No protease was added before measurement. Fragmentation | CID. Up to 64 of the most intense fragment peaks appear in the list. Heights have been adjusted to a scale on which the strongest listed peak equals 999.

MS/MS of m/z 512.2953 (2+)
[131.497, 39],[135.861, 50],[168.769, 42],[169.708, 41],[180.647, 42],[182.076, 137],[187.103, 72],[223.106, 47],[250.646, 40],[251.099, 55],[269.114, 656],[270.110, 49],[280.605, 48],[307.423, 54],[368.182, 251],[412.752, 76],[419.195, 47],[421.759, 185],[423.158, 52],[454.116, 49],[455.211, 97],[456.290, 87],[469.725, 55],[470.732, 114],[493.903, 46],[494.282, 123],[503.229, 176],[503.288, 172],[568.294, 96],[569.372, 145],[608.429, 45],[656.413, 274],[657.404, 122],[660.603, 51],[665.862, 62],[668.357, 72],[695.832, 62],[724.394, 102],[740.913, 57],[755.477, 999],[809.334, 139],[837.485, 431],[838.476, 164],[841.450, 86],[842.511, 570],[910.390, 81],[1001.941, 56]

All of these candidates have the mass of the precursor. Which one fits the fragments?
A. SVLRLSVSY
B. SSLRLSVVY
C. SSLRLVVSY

A (SVLRLSVSY). b and y ions matched: 12 for A, 2 for B and 6 for C.

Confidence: 99%
What each peak is: {"251.099": "y2-H2O", "269.114": "y2", "368.182": "y3", "412.752": "b8-H2O^2", "421.759": "b8^2", "455.211": "y4", "456.290": "b4", "503.288": "precursor-H2O^2", "568.294": "y5", "569.372": "b5", "656.413": "b6", "724.394": "y6", "755.477": "b7", "837.485": "y7", "842.511": "b8"}